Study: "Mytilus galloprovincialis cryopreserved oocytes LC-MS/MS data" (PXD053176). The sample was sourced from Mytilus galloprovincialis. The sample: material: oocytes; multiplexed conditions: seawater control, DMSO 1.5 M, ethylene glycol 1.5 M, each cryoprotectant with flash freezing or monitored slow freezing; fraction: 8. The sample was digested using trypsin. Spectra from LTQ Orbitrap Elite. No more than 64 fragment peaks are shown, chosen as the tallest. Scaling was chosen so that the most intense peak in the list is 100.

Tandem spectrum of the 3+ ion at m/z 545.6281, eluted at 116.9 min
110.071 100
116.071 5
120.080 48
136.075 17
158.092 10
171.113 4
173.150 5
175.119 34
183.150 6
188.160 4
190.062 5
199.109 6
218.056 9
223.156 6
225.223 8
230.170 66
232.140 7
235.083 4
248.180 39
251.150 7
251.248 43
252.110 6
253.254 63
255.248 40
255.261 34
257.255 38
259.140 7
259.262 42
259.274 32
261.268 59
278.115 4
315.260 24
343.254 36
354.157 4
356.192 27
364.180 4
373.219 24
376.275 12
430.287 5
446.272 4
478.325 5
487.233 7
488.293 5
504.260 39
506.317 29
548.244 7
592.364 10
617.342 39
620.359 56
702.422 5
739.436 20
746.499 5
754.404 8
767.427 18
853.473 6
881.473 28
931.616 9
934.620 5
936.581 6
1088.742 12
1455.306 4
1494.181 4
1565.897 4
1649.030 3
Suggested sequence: [+229.1629]-IYNFNHLMPTR (99%)
Bonds covered: 9 of 10
Assignments:
110.07,imm(H)
120.08,imm(F)
136.08,imm(Y)
158.09,y1-NH3
171.11,int(PT-CO)
175.12,y1
199.11,int(PT)
223.16,int(HL-CO)
230.17,cleaved tag
251.15,int(HL)
252.11,int(NH)
259.14,y2-NH3
278.12,int(YN)
315.26,a1
343.25,b1
356.19,y3-NH3
373.22,y3
478.33,a2
487.23,y4-NH3
504.26,y4
506.32,b2
592.36,a3
617.34,y5
620.36,b3
739.44,a4
754.40,y6
767.43,b4
853.47,a5
881.47,b5